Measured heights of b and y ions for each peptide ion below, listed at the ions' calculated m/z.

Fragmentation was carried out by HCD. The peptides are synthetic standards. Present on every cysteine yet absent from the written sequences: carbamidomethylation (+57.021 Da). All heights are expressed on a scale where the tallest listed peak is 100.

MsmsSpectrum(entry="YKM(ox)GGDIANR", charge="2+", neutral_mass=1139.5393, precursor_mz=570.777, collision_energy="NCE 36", ms2={
    175.119: (25.3, "y1"),
    292.166: (36.3, "b2"),
    360.199: (6.7, "y3"),
    473.283: (44.0, "y4"),
    489.245: (27.0, "y9(2+)"),
    645.331: (11.4, "y6"),
    702.353: (100.0, "y7"),
    849.388: (75.7, "y8")
})

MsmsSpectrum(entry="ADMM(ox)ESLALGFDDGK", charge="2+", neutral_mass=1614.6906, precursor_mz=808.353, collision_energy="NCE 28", ms2={
    147.113: (3.3, "y1"),
    187.071: (4.4, "b2"),
    204.134: (15.6, "y2"),
    318.112: (22.5, "b3"),
    319.161: (15.8, "y3"),
    434.188: (26.3, "y4"),
    465.147: (23.6, "b4"),
    581.257: (18.7, "y5"),
    594.190: (14.0, "b5"),
    638.278: (100.0, "y6"),
    649.800: (10.7, "y12(2+)"),
    681.222: (9.2, "b6"),
    715.321: (18.9, "y13(2+)"),
    751.362: (69.9, "y7"),
    794.306: (11.1, "b7"),
    822.399: (79.2, "y8"),
    865.343: (13.6, "b8"),
    935.483: (37.5, "y9"),
    978.427: (6.9, "b9"),
    1022.515: (57.7, "y10"),
    1035.448: (2.5, "b10"),
    1151.558: (44.8, "y11"),
    1298.593: (11.3, "y12")
})

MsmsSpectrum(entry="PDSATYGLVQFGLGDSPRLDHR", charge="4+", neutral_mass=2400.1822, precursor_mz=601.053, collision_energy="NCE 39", ms2={
    175.119: (30.8, "y1"),
    213.087: (7.1, "b2"),
    294.163: (6.2, "y7(3+)"),
    300.119: (7.0, "b3"),
    312.178: (100.0, "y2"),
    371.156: (4.3, "b4"),
    397.225: (1.3, "y6(2+)"),
    440.741: (16.6, "y7(2+)"),
    472.204: (6.0, "b5"),
    526.765: (8.7, "y9(2+)"),
    540.289: (2.3, "y4"),
    583.307: (4.7, "y10(2+)"),
    611.818: (17.0, "y11(2+)"),
    635.267: (2.1, "b6"),
    685.352: (16.7, "y12(2+)"),
    692.289: (10.9, "b7"),
    749.381: (9.1, "y13(2+)"),
    798.916: (2.5, "y14(2+)"),
    805.373: (5.5, "b8"),
    855.458: (1.8, "y15(2+)")
})

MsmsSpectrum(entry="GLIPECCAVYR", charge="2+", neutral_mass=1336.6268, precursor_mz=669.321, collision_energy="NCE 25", ms2={
    171.113: (4.6, "b2"),
    175.119: (0.7, "y1"),
    284.197: (5.6, "b3"),
    338.182: (1.4, "y2"),
    381.250: (0.2, "b4"),
    414.678: (0.4, "y6(2+)"),
    437.251: (0.5, "y3"),
    479.199: (0.3, "y7(2+)"),
    508.288: (0.6, "y4"),
    510.292: (0.1, "b5"),
    527.726: (100.0, "y8(2+)"),
    584.268: (9.0, "y9(2+)"),
    668.318: (1.4, "y5"),
    670.323: (0.1, "b6"),
    828.349: (4.4, "y6"),
    830.354: (0.1, "b7"),
    901.391: (0.1, "b8"),
    957.392: (2.5, "y7"),
    1000.459: (0.2, "b9"),
    1054.444: (45.4, "y8"),
    1163.522: (0.1, "b10"),
    1167.529: (0.6, "y9")
})

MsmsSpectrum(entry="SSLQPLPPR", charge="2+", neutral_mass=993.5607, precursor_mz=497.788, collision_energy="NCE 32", ms2={
    175.071: (4.1, "b2"),
    175.119: (4.6, "y1"),
    272.172: (2.6, "y2"),
    288.155: (3.9, "b3"),
    290.184: (1.8, "y5(2+)"),
    369.224: (19.9, "y3"),
    416.214: (2.8, "b4"),
    482.309: (3.3, "y4"),
    579.361: (100.0, "y5"),
    626.351: (0.5, "b6"),
    707.420: (8.9, "y6"),
    820.504: (2.3, "y7")
})

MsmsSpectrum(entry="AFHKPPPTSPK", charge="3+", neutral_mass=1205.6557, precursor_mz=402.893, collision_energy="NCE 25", ms2={
    147.113: (6.8, "y1"),
    166.102: (0.3, "y3(2+)"),
    219.113: (20.3, "b2"),
    242.637: (1.1, "b4(2+)"),
    244.166: (18.2, "y2"),
    265.153: (1.5, "y5(2+)"),
    291.163: (22.7, "b5(2+)"),
    313.679: (10.7, "y6(2+)"),
    331.198: (9.1, "y3"),
    339.690: (28.5, "b6(2+)"),
    356.172: (20.4, "b3"),
    362.205: (25.7, "y7(2+)"),
    388.216: (8.2, "b7(2+)"),
    426.253: (26.0, "y8(2+)"),
    432.245: (16.1, "y4"),
    438.740: (1.7, "b8(2+)"),
    482.256: (15.1, "b9(2+)"),
    484.267: (12.1, "b4"),
    494.782: (100.0, "y9(2+)"),
    529.298: (69.7, "y5"),
    530.782: (3.7, "b10(2+)"),
    568.317: (13.1, "y10(2+)"),
    581.319: (11.3, "b5"),
    626.351: (23.4, "y6"),
    678.372: (1.5, "b6"),
    723.404: (84.4, "y7"),
    851.499: (3.9, "y8"),
    876.473: (0.6, "b8"),
    963.505: (1.5, "b9")
})

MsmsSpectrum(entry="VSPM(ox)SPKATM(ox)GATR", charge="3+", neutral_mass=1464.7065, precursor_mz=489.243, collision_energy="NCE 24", ms2={
    175.119: (0.3, "y1"),
    187.108: (17.4, "b2"),
    276.134: (0.6, "y5(2+)"),
    276.167: (0.2, "y2"),
    326.658: (1.2, "y6(2+)"),
    347.204: (0.2, "y3"),
    362.176: (0.6, "y7(2+)"),
    404.225: (2.0, "y4"),
    426.224: (0.7, "y8(2+)"),
    431.196: (0.6, "b4"),
    474.750: (3.6, "y9(2+)"),
    518.266: (11.0, "y10(2+)"),
    551.261: (0.9, "y5"),
    591.784: (7.8, "y11(2+)"),
    640.310: (100.0, "y12(2+)"),
    683.826: (20.4, "y13(2+)"),
    723.345: (0.7, "y7"),
    948.493: (0.9, "y9"),
    1035.525: (0.7, "y10")
})

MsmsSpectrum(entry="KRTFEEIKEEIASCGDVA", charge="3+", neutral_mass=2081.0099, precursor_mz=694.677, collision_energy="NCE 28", ms2={
    189.123: (11.5, "y2"),
    396.206: (2.0, "b6(2+)"),
    452.748: (1.8, "b7(2+)"),
    516.795: (2.4, "b8(2+)"),
    581.317: (2.0, "b9(2+)"),
    645.838: (10.9, "b10(2+)"),
    702.380: (18.8, "b11(2+)"),
    737.899: (28.2, "b12(2+)"),
    781.415: (22.0, "b13(2+)"),
    791.405: (3.7, "b6"),
    861.430: (7.3, "b14(2+)"),
    889.941: (7.2, "b15(2+)"),
    904.489: (5.7, "b7"),
    947.454: (100.0, "b16(2+)"),
    996.988: (3.9, "b17(2+)"),
    1032.584: (1.9, "b8")
})

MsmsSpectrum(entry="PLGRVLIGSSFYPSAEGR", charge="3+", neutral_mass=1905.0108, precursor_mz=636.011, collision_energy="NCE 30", ms2={
    175.119: (1.8, "y1"),
    211.144: (2.3, "b2"),
    232.140: (6.2, "y2"),
    308.656: (30.0, "y6(2+)"),
    318.713: (2.2, "b6(2+)"),
    361.183: (1.2, "y3"),
    375.255: (2.1, "b7(2+)"),
    390.188: (6.5, "y7(2+)"),
    403.766: (1.0, "b8(2+)"),
    432.220: (3.4, "y4"),
    447.282: (2.9, "b9(2+)"),
    490.798: (6.5, "b10(2+)"),
    519.252: (13.6, "y5"),
    523.335: (1.0, "b5"),
    564.332: (1.6, "b11(2+)"),
    616.305: (100.0, "y6"),
    645.864: (1.1, "b12(2+)"),
    749.503: (5.4, "b7"),
    773.425: (1.2, "b15(2+)"),
    779.368: (18.8, "y7"),
    806.525: (2.6, "b8"),
    848.444: (6.1, "y16(2+)"),
    893.557: (3.5, "b9"),
    904.986: (1.7, "y17(2+)"),
    926.437: (5.8, "y8"),
    980.589: (12.3, "b10"),
    1013.469: (2.2, "y9"),
    1127.657: (18.6, "b11"),
    1157.522: (2.7, "y11"),
    1290.720: (6.9, "b12")
})

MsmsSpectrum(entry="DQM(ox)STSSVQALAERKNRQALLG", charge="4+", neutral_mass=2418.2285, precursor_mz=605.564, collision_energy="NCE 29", ms2={
    189.123: (10.2, "y2"),
    244.093: (19.6, "b2"),
    391.128: (9.3, "b3"),
    478.160: (3.1, "b4"),
    528.325: (5.2, "y9(2+)"),
    556.329: (3.4, "y15(3+)"),
    579.208: (5.0, "b5"),
    592.847: (3.2, "y10(2+)"),
    628.365: (25.8, "y11(2+)"),
    684.907: (38.8, "y12(2+)"),
    720.426: (85.5, "y13(2+)"),
    726.055: (6.1, "y20(3+)"),
    753.272: (4.8, "b7"),
    784.455: (100.0, "y14(2+)"),
    833.989: (12.0, "y15(2+)"),
    877.505: (9.7, "y16(2+)"),
    921.021: (18.8, "y17(2+)"),
    971.545: (4.2, "y18(2+)")
})